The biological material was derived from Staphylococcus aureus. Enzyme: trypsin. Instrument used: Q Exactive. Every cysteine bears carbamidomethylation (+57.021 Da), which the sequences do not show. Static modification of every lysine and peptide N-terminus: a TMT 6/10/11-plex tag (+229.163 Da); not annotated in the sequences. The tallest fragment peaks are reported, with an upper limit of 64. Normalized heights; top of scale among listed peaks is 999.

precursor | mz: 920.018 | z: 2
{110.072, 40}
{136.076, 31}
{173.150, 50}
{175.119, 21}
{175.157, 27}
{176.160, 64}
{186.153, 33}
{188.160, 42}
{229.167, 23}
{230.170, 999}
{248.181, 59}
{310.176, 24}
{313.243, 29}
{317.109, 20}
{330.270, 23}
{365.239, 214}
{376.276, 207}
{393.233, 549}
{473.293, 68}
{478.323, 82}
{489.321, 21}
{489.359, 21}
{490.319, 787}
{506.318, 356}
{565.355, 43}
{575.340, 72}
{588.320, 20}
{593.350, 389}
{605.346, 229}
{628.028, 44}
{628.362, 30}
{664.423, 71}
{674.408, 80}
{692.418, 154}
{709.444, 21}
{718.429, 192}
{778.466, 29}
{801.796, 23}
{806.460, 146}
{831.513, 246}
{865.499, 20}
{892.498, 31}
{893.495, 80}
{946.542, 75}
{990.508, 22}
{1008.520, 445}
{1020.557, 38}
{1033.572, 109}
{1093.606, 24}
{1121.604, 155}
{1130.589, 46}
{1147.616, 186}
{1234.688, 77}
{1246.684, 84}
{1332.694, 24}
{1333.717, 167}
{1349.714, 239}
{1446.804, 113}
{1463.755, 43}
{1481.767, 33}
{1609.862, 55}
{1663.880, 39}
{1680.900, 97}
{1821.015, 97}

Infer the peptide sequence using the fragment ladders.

Neutral precursor mass: 1838.021 Da, from m/z 920.018 at charge 2+.

y series, C-terminal end first, starting from the mass of water plus a proton (19.018):
y1 376.276: +357.258 = K(+229.16)
y2 490.319: +114.043 = N
y3 605.346: +115.027 = D
y4 718.429: +113.083 = L/I
y5 831.513: +113.084 = L/I
y6 946.542: +115.029 = D
y7 1033.572: +87.030 = S
y8 1147.616: +114.044 = N
y9 1246.684: +99.068 = V
y10 1333.717: +87.033 = S
y11 1446.804: +113.087 = L/I
Subtracting the last y ion from MH+: 392.22 = Y with the terminal +229.16

b ions: N-terminus first, starting mass one proton (1.007):
b1 393.233: +392.226 = Y with the terminal +229.16
b2 506.318: +113.085 = L/I
b3 593.350: +87.032 = S
b4 692.418: +99.068 = V
b5 806.460: +114.042 = N
b6 893.495: +87.035 = S
b7 1008.520: +115.025 = D
b8 1121.604: +113.084 = L/I
b9 1234.688: +113.084 = L/I
b10 1349.714: +115.026 = D
b11 1463.755: +114.041 = N
(MH+ - H2O) less the final b ion: 357.26 = K(+229.16)

Record: peptide YLSVNSDILDNK, matched; mass 1838.019 Da, calculated. The mass differences alone cannot distinguish L from I.

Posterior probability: 99%
Matched peaks: 376.276 -> y1 +K, 490.319 -> y2 +N, 605.346 -> y3 +D, 718.429 -> y4 +L, 831.513 -> y5 +I, 946.542 -> y6 +D, 1033.572 -> y7 +S, 1147.616 -> y8 +N, 1246.684 -> y9 +V, 1333.717 -> y10 +S, 1446.804 -> y11 +L, 393.233 -> b1 +Y, 506.318 -> b2 +L, 593.350 -> b3 +S, 692.418 -> b4 +V, 806.460 -> b5 +N, 893.495 -> b6 +S, 1008.520 -> b7 +D, 1121.604 -> b8 +I, 1234.688 -> b9 +L, 1349.714 -> b10 +D, 1463.755 -> b11 +N, 473.293 -> y2-NH3, 588.320 -> y3-NH3, 1130.589 -> y8-NH3, 575.340 -> b3-H2O, 674.408 -> b4-H2O, 990.508 -> b7-H2O, 1332.694 -> b10-NH3, 365.239 -> a1, 478.323 -> a2, 565.355 -> a3, 664.423 -> a4, 778.466 -> a5, 865.499 -> a6, 1093.606 -> a8, 317.109 -> internal NSD, 136.076 -> Y immonium, 230.170 -> tag ion